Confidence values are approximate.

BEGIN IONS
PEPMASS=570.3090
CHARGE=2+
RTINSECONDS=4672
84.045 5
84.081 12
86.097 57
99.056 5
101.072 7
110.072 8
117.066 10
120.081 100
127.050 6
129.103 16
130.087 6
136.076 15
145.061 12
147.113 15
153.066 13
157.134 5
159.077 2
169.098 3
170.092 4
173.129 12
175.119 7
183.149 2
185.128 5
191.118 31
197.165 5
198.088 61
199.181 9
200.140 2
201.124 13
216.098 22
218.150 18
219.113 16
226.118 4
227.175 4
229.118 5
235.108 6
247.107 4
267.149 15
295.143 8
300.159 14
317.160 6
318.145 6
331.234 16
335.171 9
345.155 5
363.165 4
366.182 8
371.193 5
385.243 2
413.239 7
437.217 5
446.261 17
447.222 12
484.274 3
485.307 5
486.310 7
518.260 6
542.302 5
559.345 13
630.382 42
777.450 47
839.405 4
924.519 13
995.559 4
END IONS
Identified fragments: 147.11 -> y1 | 218.15 -> y2 | 331.23 -> y3 | 446.26 -> y4 | 559.35 -> y5 | 630.38 -> y6 | 777.45 -> y7 | 924.52 -> y8 | 995.56 -> y9 | 145.06 -> b2 | 216.10 -> b3 | 363.17 -> b4 | 129.10 -> y1-H2O | 130.09 -> y1-NH3 | 200.14 -> y2-H2O | 201.12 -> y2-NH3 | 127.05 -> b2-H2O | 198.09 -> b3-H2O | 345.16 -> b4-H2O | 117.07 -> a2 | 335.17 -> a4 | 157.13 -> int AI-CO | 159.08 -> int SA | 185.13 -> int AI | 191.12 -> int AF-CO | 219.11 -> int AF | 229.12 -> int ID | 267.15 -> int FF-CO | 295.14 -> int FF | 366.18 -> int AFF | 413.24 -> int AIDL | 437.22 -> int AFFA | 447.22 -> int FAID | 84.08 -> imm. K-NH3 | 86.10 -> imm. L/I | 120.08 -> imm. F
ID: GSAFFAIDLAK
Probability: 99%
Mods: none
Monoisotopic mass: 1138.6023 Da
Mass error: +1.0 ppm
Bond coverage: 9 of 10
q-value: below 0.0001
From protein: Hypoxanthine phosphoribosyltransferase (hpt, Q1D299)
Location: 45-55
Order taken from the database: G1-S2

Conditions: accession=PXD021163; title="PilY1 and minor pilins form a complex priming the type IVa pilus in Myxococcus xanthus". Material from Myxococcus xanthus DK 1622 was analysed. Digest: trypsin. Tandem mass spectra were obtained on Q Exactive.